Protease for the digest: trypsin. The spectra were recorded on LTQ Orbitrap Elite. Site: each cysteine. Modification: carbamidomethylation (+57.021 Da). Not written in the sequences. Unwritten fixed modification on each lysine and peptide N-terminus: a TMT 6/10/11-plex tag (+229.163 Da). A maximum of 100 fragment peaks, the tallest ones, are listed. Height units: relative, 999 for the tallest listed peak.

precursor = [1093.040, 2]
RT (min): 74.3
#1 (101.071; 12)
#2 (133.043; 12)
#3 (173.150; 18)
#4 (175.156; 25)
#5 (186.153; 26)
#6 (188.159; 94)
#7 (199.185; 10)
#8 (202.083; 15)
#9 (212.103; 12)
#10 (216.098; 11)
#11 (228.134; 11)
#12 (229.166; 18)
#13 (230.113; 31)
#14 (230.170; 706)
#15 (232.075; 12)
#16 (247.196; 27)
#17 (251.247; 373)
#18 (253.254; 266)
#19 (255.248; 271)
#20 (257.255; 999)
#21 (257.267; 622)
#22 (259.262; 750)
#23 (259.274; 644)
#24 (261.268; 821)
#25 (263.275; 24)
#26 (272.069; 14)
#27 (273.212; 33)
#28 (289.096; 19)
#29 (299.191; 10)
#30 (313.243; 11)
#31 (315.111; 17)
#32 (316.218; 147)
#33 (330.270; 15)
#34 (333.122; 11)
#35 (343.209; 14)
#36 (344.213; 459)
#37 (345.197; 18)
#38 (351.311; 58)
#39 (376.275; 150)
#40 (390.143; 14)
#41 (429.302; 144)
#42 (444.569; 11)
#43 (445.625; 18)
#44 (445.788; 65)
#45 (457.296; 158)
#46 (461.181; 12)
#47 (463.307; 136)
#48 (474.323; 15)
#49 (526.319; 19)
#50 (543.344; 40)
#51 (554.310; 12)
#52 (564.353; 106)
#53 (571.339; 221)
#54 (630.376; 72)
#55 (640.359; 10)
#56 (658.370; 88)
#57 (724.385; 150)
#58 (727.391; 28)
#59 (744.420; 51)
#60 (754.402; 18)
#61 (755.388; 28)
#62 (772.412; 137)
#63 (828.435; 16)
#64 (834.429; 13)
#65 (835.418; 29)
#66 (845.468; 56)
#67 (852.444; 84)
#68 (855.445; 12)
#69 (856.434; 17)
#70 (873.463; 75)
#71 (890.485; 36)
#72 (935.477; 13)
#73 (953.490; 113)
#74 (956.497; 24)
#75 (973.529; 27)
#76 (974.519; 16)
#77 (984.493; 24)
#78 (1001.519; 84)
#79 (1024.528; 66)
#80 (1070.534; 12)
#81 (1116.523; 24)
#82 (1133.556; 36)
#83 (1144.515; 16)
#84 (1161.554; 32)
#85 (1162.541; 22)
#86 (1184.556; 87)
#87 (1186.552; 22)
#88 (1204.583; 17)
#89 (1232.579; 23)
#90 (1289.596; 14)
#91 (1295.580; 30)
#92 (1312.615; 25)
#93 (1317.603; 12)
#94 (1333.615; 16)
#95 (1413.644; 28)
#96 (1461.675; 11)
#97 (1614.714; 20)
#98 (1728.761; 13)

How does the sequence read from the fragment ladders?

The neutral mass of the precursor (m/z 1093.040, 2+) is 2184.065 Da.

The y ions, taken from the C-terminus, build up from water plus a proton (19.018):
y1 376.275: +357.257 = K(+229.16)
y2 463.307: +87.032 = S
y3 564.353: +101.046 = T
y4 724.385: +160.032 = C(+57.02)
y5 852.444: +128.059 = Q
y6 953.490: +101.046 = T
y7 1024.528: +71.038 = A
y8 1184.556: +160.028 = C(+57.02)
y9 1312.615: +128.059 = Q
The last y ion falls 872.46 short of MH+, which corresponds to a gap that this step does not resolve

Here is the b series, read from the N-terminus and starting from a proton (1.007):
b1 344.213: +343.206 = N with the terminal +229.16
b2 457.296: +113.083 = L/I
b3 571.339: +114.043 = N
b4 658.370: +87.031 = S
b5 772.412: +114.042 = N
b6 873.463: +101.051 = T
b7 1001.519: +128.056 = Q
b8 1161.554: +160.035 = C(+57.02)
b9 1232.579: +71.025 = A

The matched peptide is NLNSNTQCATQCTSK, calculated mass 2184.067 Da. The masses do not tell L from I, so that choice is not read from the ladders.

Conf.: high, 99%
Ion assignments:
  101.07 imm(Q)
  133.04 imm(C(cam))
  230.17 tag ion
  315.11 internal CAT-H2O
  316.22 a(1)
  333.12 internal CAT
  344.21 b(1)
  376.28 y(1)
  390.14 internal TQC
  429.30 a(2)
  457.30 b(2)
  461.18 internal TQCA
  463.31 y(2)
  543.34 a(3)
  554.31 b(3)-NH3
  564.35 y(3)
  571.34 b(3)
  630.38 a(4)
  640.36 b(4)-H2O
  658.37 b(4)
  724.39 y(4)
  744.42 a(5)
  754.40 b(5)-H2O
  755.39 b(5)-NH3
  772.41 b(5)
  834.43 y(5)-H2O
  835.42 y(5)-NH3
  845.47 a(6)
  852.44 y(5)
  855.45 b(6)-H2O
  856.43 b(6)-NH3
  873.46 b(6)
  935.48 y(6)-H2O
  953.49 y(6)
  973.53 a(7)
  984.49 b(7)-NH3
  1001.52 b(7)
  1024.53 y(7)
  1133.56 a(8)
  1144.52 b(8)-NH3
  1161.55 b(8)
  1184.56 y(8)
  1232.58 b(9)
  1295.58 y(9)-NH3
  1312.62 y(9)